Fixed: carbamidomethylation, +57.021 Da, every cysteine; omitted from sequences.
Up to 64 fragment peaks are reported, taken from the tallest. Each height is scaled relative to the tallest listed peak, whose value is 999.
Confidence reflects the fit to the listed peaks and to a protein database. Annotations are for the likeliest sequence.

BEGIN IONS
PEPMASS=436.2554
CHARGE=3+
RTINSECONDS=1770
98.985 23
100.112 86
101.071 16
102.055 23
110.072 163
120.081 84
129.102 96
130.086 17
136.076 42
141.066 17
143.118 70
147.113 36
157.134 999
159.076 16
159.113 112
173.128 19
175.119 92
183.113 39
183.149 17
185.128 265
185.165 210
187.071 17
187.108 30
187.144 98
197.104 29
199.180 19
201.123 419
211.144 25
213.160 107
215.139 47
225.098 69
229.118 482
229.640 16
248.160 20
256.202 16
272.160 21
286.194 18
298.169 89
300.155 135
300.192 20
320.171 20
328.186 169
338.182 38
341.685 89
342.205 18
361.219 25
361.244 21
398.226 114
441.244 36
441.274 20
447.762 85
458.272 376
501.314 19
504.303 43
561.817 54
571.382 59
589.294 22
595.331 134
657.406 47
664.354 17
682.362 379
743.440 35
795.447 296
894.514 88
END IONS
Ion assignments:
y1 +R 175.119
y3 +SV 361.219
y4 +P 458.272
y4^2 229.640
y5 +H 595.331
y5^2 298.169
y6 +S 682.362
y6^2 341.685
y7 +I 795.447
y7^2 398.226
y8 +V 894.514
y8^2 447.762
y9^2 +L 504.303
y10^2 +D 561.817
b2 +AL 185.128
b3 +D 300.155
y4-17 441.244
y6-18 664.354
a2 157.134
a3 272.160
int(SV-28) 159.113
int(IS-28) 173.128
int(IS-18) 183.113
int(LV-28) 185.165
int(SV) 187.108
int(SH-28) 197.104
int(IS) 201.123
int(LV) 213.160
int(SH) 225.098
int(LD) 229.118
int(VIS) 300.192
int(ISH-18) 320.171
int(DLV) 328.186
int(ISH) 338.182
int(LDL) 342.205
int(LDLV) 441.274
H immonium 110.072
Match: ALDLVISHPSVR - very strong
PTMs: none | Theoretical neutral mass: 1305.7405 Da | Share of listed intensity explained: 84% | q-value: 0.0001 | Source protein: Succinate--CoA ligase [ADP-forming] subunit beta (sucC, O27115) | Taxon: Methanothermobacter thermautotrophicus | Neutral mass: 1305.744 Da | Order taken from the database: A1-L2, S10-V11

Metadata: Sample conditions: organism: SEM1b microbial consortium (Ruminiclostridium thermocellum, Coprothermobacter proteolyticus, Methanothermobacter thermautotrophicus and others); material: cells from culture; medium: spruce cellulose medium; time: 23 h. The digestion used trypsin. Fragmentation: HCD; instrument: Q Exactive.